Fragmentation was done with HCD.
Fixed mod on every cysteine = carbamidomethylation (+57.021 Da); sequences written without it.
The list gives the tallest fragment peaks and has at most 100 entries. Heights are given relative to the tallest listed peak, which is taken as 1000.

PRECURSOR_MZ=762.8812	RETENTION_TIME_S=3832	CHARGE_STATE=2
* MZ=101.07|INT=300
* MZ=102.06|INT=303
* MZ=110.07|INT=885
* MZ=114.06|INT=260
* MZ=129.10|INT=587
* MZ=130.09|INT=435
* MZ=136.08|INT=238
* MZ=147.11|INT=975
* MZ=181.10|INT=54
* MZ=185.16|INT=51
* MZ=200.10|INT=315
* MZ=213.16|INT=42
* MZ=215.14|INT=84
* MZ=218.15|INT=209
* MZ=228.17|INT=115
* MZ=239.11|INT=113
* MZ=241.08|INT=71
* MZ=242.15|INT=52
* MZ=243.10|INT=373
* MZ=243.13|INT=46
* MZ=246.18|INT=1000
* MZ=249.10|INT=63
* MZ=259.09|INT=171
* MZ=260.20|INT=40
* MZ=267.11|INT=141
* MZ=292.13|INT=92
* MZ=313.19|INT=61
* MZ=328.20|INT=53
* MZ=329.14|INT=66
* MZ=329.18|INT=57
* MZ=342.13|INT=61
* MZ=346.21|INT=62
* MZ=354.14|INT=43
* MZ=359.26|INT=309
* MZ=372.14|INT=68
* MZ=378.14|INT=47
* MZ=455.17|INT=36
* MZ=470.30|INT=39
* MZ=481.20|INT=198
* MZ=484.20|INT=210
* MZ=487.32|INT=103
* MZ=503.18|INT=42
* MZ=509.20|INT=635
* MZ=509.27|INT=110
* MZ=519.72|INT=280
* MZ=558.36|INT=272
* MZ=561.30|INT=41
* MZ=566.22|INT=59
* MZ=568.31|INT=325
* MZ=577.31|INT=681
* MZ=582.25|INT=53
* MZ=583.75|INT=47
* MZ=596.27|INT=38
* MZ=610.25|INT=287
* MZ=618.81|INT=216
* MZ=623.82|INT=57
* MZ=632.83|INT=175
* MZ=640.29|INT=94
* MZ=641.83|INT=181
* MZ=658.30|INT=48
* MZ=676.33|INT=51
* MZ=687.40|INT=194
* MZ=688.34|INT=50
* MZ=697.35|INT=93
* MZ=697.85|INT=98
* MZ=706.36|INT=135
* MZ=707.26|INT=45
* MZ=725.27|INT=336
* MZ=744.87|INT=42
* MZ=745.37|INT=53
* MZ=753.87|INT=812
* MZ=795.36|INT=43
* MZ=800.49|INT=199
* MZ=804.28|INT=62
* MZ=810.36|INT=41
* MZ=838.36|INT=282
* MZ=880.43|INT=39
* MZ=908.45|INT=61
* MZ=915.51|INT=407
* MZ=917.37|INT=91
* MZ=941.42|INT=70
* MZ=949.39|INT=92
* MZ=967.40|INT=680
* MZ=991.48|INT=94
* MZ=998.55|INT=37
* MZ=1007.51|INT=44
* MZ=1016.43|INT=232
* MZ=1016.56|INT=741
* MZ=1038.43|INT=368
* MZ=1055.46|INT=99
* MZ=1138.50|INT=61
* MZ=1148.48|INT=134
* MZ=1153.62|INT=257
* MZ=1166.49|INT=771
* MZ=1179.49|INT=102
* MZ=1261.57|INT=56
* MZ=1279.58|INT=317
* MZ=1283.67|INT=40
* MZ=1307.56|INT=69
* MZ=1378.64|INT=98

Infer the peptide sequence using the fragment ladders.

The precursor at m/z 762.8812 with charge 2+ has a neutral mass of 1523.748 Da.

Reading the y ions from the C-terminus, with water plus a proton (19.018) as the start:
y1 147.11: +128.09 = K
y2 246.18: +99.07 = V
y3 359.26: +113.08 = L/I
y4 487.32: +128.06 = Q
y5 558.36: +71.04 = A
y6 687.40: +129.04 = E
y7 800.49: +113.09 = L/I
y8 915.51: +115.02 = D
y9 1016.56: +101.05 = T
y10 1153.62: +137.06 = H
The whole peptide (MH+) lies 371.14 above the last y ion, matching a gap, not read here

In the b series, reading runs from the N-terminus and begins at a proton (1.007):
b1 114.06: +113.05 = A with the terminal +42.01
b2 243.10: +129.04 = E
b3 372.14: +129.04 = E
b4 509.20: +137.06 = H
b5 610.25: +101.05 = T
b6 725.27: +115.02 = D
b7 838.36: +113.09 = L/I
b8 967.40: +129.04 = E
b9 1038.43: +71.03 = A
b10 1166.49: +128.06 = Q
b11 1279.58: +113.09 = L/I
b12 1378.64: +99.06 = V
Spacing between the final b ion and MH+ minus water: 128.10 = K

The peptide matched here is (ac)-AEEHTDLEAQIVK; its mass is calculated as 1523.747 Da. Caveat: nothing in these steps tells L from I.

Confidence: 99%
Annotated peaks:
- 101.07: immonium Q
- 102.06: immonium E
- 110.07: immonium H
- 114.06: b1
- 129.10: y1-H2O
- 130.09: y1-NH3
- 147.11: y1
- 185.16: internal IV-CO
- 200.10: internal AQ
- 213.16: internal IV
- 215.14: internal LE-CO
- 228.17: y2-H2O
- 239.11: internal HT
- 241.08: internal EE-H2O
- 242.15: internal QI
- 243.10: b2
- 243.13: internal LE
- 246.18: y2
- 249.10: internal EH-H2O
- 259.09: internal EE
- 267.11: internal EH
- 313.19: internal AQI
- 329.14: internal EAQ
- 354.14: internal HTD
- 359.26: y3
- 372.14: b3
- 470.30: y4-NH3
- 481.20: a4
- 484.20: b8(2+)
- 487.32: y4
- 509.20: b4
- 519.72: b9(2+)
- 558.36: y5
- 568.31: y10-H2O(2+)
- 577.31: y10(2+)
- 582.25: a5
- 583.75: b10(2+)
- 610.25: b5
- 632.83: y11-H2O(2+)
- 640.29: b11(2+)
- 641.83: y11(2+)
- 687.40: y6
- 697.35: y12-H2O(2+)
- 697.85: y12-H2O(2+) M+1
- 706.36: y12(2+)
- 707.26: b6-H2O
- 725.27: b6
- 753.87: precursor-H2O(2+)
- 800.49: y7
- 810.36: a7
- 838.36: b7
- 915.51: y8
- 949.39: b8-H2O
- 967.40: b8
- 998.55: y9-H2O
- 1016.56: y9
- 1038.43: b9
- 1138.50: a10
- 1148.48: b10-H2O
- 1153.62: y10
- 1166.49: b10
- 1261.57: b11-H2O
- 1279.58: b11
- 1378.64: b12